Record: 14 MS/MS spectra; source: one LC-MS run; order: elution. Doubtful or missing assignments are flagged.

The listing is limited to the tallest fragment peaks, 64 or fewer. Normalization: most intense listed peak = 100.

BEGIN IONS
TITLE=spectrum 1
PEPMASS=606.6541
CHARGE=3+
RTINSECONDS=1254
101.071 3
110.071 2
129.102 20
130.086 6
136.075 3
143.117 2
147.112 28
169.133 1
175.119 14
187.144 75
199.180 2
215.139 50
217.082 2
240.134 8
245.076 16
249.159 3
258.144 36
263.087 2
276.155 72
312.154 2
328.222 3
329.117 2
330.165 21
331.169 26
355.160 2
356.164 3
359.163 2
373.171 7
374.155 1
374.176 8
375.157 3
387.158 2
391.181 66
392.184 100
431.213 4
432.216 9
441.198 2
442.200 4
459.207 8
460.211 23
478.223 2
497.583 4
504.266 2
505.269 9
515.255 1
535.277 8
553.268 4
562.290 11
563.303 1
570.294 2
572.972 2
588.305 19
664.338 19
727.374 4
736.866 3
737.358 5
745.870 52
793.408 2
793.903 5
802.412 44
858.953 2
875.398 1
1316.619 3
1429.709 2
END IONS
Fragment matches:
imm Y: 136.075
y1: 175.119
a2: 187.144
b2: 215.139
int(VPD): 312.154
b3: 328.222
int(IYN(+0.98)): 392.184
y13+++: 497.583
int(LIYN(+0.98)): 505.269
y14+++: 535.277
y15+++: 572.972
b5-H2O: 588.305
y12++: 664.338
y7: 727.374
y13-H2O++: 736.866
y13-NH3++: 737.358
y13++: 745.870
y14-H2O++: 793.408
y14-NH3++: 793.903
y14++: 802.412
y15++: 858.953
Candidate peptides:
1. TLIYN(+0.98)SNKRPSGVPDR | 70%
2. TLIYNSN(+0.98)KRPSGVPDR | 15%
The site of the modification is ambiguous.

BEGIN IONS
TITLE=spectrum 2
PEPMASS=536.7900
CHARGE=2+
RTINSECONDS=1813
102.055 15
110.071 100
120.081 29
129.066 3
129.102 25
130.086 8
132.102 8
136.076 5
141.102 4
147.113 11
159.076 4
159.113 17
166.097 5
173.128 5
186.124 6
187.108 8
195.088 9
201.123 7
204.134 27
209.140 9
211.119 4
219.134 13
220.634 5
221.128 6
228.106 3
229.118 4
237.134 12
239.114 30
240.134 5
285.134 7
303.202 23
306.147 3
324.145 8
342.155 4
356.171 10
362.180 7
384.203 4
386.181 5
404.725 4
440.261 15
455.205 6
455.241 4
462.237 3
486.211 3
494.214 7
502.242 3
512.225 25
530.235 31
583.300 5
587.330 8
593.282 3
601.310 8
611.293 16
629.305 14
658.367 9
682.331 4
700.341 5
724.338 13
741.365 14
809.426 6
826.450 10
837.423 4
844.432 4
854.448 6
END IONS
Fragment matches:
y1: 132.102
y2-H2O: 201.123
y2: 219.134
b6-H2O++: 362.180
b8-H2O++: 462.237
b6-NH3: 724.338
b6: 741.365
a7: 826.450
b7-NH3: 837.423
b7: 854.448
Candidate peptides:
1. QNIRDNISL | 65%

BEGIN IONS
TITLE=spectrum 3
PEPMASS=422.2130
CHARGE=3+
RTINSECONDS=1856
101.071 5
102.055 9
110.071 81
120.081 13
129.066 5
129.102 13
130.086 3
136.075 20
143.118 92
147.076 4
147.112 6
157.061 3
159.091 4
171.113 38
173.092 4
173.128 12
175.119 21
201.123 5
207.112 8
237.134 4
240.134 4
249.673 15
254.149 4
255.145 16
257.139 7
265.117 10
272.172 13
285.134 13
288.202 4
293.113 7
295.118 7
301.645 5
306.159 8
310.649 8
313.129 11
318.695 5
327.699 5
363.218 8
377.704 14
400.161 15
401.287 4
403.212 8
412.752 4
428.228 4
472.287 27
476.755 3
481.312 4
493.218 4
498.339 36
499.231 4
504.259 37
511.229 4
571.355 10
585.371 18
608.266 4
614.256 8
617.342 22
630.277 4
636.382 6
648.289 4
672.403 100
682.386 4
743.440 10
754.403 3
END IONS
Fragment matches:
imm H: 110.071
imm F: 120.081
y1: 175.119
y2-NH3: 255.145
y2: 272.172
a2: 285.134
b2-H2O: 295.118
b2: 313.129
y6++: 377.704
y3: 403.212
y7++: 428.228
y8++: 476.755
b4-H2O: 493.218
y4: 504.259
b4: 511.229
y5: 617.342
b5-H2O: 630.277
b5: 648.289
y6: 754.403
Candidate peptides:
1. (+27.99)-FHPTHLTMPR | 80%

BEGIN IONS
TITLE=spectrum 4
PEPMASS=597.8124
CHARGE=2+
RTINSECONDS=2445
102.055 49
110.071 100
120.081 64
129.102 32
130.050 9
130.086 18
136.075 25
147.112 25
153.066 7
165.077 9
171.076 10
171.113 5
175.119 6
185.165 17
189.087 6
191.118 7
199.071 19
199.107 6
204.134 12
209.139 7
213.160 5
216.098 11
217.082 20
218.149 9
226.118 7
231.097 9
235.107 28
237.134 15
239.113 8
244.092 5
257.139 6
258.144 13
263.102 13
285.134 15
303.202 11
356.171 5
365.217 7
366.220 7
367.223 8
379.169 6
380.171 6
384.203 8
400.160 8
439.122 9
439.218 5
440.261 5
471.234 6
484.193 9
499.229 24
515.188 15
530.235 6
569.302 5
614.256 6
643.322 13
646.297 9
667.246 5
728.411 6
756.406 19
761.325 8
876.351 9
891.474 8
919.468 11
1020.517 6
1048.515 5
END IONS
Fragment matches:
imm E: 102.055
y1-H2O: 129.102
y1-NH3: 130.086
imm Y: 136.075
y1: 147.112
y2-H2O: 258.144
y3: 439.218
b4: 530.235
b5: 643.322
a6: 728.411
b6: 756.406
a7: 891.474
b7: 919.468
a8: 1020.517
b8: 1048.515
Candidate peptides:
1. (+27.99)-MRDVILYEK | 40%

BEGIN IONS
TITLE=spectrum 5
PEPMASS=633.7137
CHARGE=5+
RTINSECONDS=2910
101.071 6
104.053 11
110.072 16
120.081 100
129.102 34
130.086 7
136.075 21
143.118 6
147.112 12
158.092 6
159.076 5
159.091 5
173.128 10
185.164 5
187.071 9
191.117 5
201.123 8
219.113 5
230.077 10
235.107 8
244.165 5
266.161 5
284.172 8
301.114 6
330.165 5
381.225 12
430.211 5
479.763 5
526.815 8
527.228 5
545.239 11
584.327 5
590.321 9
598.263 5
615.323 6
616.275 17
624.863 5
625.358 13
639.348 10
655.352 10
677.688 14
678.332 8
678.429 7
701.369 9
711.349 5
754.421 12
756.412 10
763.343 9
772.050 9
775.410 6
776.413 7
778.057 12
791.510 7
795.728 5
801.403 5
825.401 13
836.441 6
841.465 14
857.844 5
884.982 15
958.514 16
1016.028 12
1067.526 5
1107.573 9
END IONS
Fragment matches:
imm Q: 101.071
imm M: 104.053
imm H: 110.072
imm F: 120.081
y1-H2O: 129.102
y1-NH3: 130.086
y1: 147.112
int(DA-CO): 159.076
int(DA): 187.071
int(AF-CO): 191.117
int(AF): 219.113
int(DN): 230.077
int(FS): 235.107
y2-H2O: 266.161
y2: 284.172
int(ADN): 301.114
b4: 430.211
y10++: 526.815
b5-H2O: 527.228
b5: 545.239
y11++: 584.327
y17+++: 590.321
b6-H2O: 598.263
b6: 616.275
y18+++: 639.348
y6: 655.352
y19+++: 677.688
y20+++: 701.369
y7: 754.421
y14++: 756.412
b7: 763.343
y23+++: 801.403
y16++: 841.465
y17++: 884.982
y18++: 958.514
y19++: 1016.028
Candidate peptides:
1. MGIQDAFADNADFSGLTKDN(+0.98)GLKVSNVAHK | 95%

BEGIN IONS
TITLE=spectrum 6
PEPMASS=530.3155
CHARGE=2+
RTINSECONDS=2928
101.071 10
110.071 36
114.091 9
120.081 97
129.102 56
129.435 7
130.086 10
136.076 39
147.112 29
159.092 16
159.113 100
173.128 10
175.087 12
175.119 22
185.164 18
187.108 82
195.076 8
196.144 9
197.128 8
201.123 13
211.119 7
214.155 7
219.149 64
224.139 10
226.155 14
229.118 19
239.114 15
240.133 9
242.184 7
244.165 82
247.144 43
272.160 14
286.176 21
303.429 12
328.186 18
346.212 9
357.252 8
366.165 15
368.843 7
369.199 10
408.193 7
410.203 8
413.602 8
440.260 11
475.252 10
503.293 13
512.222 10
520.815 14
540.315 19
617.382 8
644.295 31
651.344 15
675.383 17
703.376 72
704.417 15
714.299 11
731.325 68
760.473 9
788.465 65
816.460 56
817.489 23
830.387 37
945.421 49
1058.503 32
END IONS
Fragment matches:
y1-H2O: 129.102
y1-NH3: 130.086
imm Y: 136.076
y1: 147.112
y2-H2O: 226.155
y2: 244.165
y3: 357.252
b3-NH3: 410.203
y4-NH3: 503.293
b4: 540.315
a5: 675.383
b5: 703.376
a6: 788.465
b6: 816.460
Candidate peptides:
1. (+27.99)-RLELYLPK | 70%

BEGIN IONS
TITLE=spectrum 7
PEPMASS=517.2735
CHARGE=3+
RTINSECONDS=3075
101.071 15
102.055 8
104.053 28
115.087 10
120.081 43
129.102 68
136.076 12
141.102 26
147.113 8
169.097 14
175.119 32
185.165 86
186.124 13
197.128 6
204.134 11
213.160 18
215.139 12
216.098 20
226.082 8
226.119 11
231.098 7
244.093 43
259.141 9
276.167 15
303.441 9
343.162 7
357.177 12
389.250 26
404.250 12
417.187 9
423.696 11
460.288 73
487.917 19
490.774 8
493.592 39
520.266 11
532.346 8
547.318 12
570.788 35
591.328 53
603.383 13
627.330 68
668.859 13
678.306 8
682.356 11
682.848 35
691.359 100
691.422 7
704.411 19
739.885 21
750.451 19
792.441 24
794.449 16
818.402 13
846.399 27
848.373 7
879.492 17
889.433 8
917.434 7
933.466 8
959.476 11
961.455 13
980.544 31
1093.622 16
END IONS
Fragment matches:
imm Q: 101.071
imm M: 104.053
a2: 141.102
b2: 169.097
y1: 175.119
y3-H2O++: 186.124
int(LT-H2O): 197.128
int(LT): 215.139
int(PQ): 226.119
y2-NH3: 259.141
y2: 276.167
y3: 389.250
y4: 460.288
y13+++: 493.592
y9++: 520.266
y10++: 570.788
y5: 591.328
y11++: 627.330
y12-H2O++: 682.356
y12-NH3++: 682.848
y12++: 691.359
y6: 704.411
y13++: 739.885
a8: 818.402
b8: 846.399
b9: 959.476
Candidate peptides:
1. APQLTSPELMALTR with a sodium ion in place of a proton (+21.982 Da) (unlocalised) | 90%

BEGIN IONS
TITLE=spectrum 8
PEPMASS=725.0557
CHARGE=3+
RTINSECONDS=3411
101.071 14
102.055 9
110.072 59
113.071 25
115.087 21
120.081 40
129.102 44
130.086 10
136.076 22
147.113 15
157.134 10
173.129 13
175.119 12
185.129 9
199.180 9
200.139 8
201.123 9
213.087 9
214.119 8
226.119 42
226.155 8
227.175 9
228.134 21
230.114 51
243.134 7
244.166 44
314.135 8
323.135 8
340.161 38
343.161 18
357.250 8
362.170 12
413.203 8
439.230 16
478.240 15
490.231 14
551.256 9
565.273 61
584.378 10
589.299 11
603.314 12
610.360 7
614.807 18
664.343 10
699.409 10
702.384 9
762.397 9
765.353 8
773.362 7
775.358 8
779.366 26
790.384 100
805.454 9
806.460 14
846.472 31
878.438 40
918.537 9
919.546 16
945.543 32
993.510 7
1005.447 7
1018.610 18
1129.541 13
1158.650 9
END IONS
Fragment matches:
imm Q: 101.071
imm H: 110.072
imm F: 120.081
y1-H2O: 129.102
y1-NH3: 130.086
y1: 147.113
int(VQ-CO): 200.139
int(VN): 214.119
int(PQ): 226.119
y2-H2O: 226.155
int(VQ): 228.134
y2: 244.166
int(PQN): 340.161
int(DVQ): 343.161
y3: 357.250
int(VFD): 362.170
int(PQNV): 439.230
b4: 478.240
int(FDVQ): 490.231
b5: 565.273
y5: 584.378
b11++: 614.807
b12++: 664.343
y6: 699.409
b7-NH3: 773.362
b7: 790.384
y7: 846.472
y8: 945.543
b10: 1129.541
y10: 1158.650
Candidate peptides:
1. (+27.99)-VVNHSPQPQNVVFDVQIPK | 85%

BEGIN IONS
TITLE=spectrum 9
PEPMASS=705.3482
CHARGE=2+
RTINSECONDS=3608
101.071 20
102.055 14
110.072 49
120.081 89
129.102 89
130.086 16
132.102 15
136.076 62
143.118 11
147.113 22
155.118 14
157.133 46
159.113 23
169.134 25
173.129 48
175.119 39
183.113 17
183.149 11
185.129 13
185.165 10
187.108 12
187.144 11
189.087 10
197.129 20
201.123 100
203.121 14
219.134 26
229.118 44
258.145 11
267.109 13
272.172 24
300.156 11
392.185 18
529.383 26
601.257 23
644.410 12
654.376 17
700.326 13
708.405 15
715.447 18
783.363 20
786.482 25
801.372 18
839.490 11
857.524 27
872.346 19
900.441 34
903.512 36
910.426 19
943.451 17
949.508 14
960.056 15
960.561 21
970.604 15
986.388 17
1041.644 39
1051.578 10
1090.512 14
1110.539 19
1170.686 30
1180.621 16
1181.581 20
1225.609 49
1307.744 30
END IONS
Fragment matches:
imm F: 120.081
y1: 132.102
a2: 201.123
y2: 219.134
b2: 229.118
int(SLG): 258.145
b3: 300.156
y8: 910.426
b9: 943.451
b10: 1090.512
y10: 1110.539
y11: 1181.581
Candidate peptides:
1. DLASLGRDDFTSL | 85%

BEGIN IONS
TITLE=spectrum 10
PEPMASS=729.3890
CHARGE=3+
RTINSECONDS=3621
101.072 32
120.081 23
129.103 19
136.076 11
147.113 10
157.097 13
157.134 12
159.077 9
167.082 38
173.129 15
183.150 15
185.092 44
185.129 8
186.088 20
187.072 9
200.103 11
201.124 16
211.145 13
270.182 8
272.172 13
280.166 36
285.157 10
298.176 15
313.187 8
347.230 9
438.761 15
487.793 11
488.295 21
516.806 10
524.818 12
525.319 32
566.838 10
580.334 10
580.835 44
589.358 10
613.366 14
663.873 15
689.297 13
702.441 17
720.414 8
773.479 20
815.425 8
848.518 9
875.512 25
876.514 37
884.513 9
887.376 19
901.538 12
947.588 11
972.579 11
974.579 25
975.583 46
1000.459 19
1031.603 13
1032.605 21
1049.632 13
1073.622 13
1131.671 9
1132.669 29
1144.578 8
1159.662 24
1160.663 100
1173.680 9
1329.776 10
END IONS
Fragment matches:
imm Q: 101.072
y1-H2O: 129.103
y1: 147.113
a2: 159.077
b2: 187.072
y3: 347.230
y5: 589.358
y6: 702.441
y7: 773.479
y8-NH3: 884.513
b8: 887.376
y8: 901.538
y9: 972.579
b9: 1000.459
y10: 1073.622
Candidate peptides:
1. N(+0.98)AQGEEKEILTAQALELSLK | 65%
2. NAQ(+0.98)GEEKEILTAQALELSLK | 20%
The site of the modification is ambiguous.

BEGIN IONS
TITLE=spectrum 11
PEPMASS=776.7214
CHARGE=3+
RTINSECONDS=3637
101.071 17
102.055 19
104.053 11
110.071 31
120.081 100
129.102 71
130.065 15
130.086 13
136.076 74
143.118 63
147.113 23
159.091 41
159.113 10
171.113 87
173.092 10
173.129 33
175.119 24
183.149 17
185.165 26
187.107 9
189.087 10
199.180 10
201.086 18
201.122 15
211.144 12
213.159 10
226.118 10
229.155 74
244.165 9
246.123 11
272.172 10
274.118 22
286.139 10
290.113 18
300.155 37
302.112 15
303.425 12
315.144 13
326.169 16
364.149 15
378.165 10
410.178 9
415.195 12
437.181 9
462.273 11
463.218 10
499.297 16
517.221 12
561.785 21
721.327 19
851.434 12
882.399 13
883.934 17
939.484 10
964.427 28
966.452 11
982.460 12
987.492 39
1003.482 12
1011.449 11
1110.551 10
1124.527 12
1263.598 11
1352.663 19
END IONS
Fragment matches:
imm Q: 101.071
imm E: 102.055
imm H: 110.071
imm Y: 136.076
a2: 143.118
imm W: 159.091
b2: 171.113
y2-H2O: 211.144
y2: 229.155
b3: 300.155
int(AEY): 364.149
int(YVD): 378.165
int(SHGQ): 410.178
int(DWI): 415.195
b4: 463.218
y15++: 883.934
y9: 982.460
y10: 1110.551
y12: 1352.663
Candidate peptides:
1. VAEYVDWILEKTQDSHGQPL | 90%

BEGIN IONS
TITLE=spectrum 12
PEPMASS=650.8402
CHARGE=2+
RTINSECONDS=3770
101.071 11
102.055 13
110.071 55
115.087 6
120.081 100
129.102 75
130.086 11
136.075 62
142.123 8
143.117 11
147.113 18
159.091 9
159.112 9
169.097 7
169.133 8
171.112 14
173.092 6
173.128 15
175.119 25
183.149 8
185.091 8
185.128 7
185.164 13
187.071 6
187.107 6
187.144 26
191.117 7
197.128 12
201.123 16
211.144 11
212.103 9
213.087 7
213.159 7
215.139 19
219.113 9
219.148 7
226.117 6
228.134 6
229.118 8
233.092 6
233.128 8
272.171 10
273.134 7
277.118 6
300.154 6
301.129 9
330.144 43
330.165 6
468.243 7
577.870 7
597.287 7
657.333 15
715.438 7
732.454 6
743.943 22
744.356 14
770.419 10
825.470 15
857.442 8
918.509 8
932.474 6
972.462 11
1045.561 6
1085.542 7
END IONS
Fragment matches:
imm E: 102.055
imm F: 120.081
y1-H2O: 129.102
y1-NH3: 130.086
imm Y: 136.075
y1: 147.113
a2: 187.144
b2-H2O: 197.128
b2: 215.139
int(TLD): 330.165
y4: 468.243
y5: 597.287
y6: 744.356
y7: 857.442
y8: 972.462
y9: 1085.542
Candidate peptides:
1. LTLDIFEYASK at M+1 | 90%

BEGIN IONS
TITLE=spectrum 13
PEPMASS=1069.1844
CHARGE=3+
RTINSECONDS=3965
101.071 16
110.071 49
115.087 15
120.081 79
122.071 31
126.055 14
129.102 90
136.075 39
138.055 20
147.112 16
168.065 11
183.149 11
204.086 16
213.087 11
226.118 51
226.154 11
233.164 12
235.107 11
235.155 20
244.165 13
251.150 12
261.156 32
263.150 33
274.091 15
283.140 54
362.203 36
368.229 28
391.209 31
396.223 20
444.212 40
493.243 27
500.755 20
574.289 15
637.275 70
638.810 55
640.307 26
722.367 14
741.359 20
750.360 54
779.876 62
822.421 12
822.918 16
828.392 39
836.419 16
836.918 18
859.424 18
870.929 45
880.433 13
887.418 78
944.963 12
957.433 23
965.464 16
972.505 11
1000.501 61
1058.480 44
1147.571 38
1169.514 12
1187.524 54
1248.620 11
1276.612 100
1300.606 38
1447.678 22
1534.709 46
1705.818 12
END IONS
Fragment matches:
imm Q: 101.071
imm H: 110.071
imm F: 120.081
y1-H2O: 129.102
y1: 147.112
b2: 251.150
y2: 261.156
y3: 362.203
y4: 493.243
y5: 640.307
y6: 741.359
y7: 828.392
y8: 957.433
y9: 1058.480
y10-H2O: 1169.514
y10: 1187.524
y11: 1300.606
y12: 1447.678
y13: 1534.709
Candidate peptides:
1. HLQMDIHIFEPHGISFLETESTFMTNK at M+3 | 70%
2. HLQ(+0.98)MDIHIFEPHGISFLETESTFMTNK at M+2 | 30%
A deamidated peptide is hard to tell from a heavier isotope of the unmodified one.

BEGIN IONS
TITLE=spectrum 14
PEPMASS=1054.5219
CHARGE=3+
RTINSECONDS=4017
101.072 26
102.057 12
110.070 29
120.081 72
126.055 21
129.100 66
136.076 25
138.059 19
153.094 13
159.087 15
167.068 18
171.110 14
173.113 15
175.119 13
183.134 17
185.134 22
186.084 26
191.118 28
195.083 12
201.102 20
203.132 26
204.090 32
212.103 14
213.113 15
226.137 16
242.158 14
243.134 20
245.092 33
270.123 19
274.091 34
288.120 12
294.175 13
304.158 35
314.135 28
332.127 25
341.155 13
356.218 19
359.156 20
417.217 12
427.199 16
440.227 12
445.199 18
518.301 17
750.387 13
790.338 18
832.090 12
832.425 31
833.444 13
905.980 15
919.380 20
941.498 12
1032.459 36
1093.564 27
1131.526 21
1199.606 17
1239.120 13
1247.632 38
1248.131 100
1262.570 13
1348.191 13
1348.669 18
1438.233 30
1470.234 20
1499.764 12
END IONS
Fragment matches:
imm Q: 101.072
a1: 102.057
imm H: 110.070
y1: 175.119
b2: 243.134
y2: 304.158
b3: 356.218
b13-H2O++: 750.387
y7: 790.338
b16-H2O++: 905.980
y8: 919.380
b17-H2O++: 941.498
y9: 1032.459
y10: 1131.526
y11: 1262.570
b13-H2O: 1499.764
Candidate peptides:
1. (+27.99)-TILQMSLDHHIVTPLTAMVIENEAGDER | 20%
2. T(+27.99)ILQMSLDHHIVTPLTAMVIENEAGDER | 10%
The site of the modification is ambiguous.

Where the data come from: Protease for the digest: trypsin. Acquired on Q Exactive HF-X.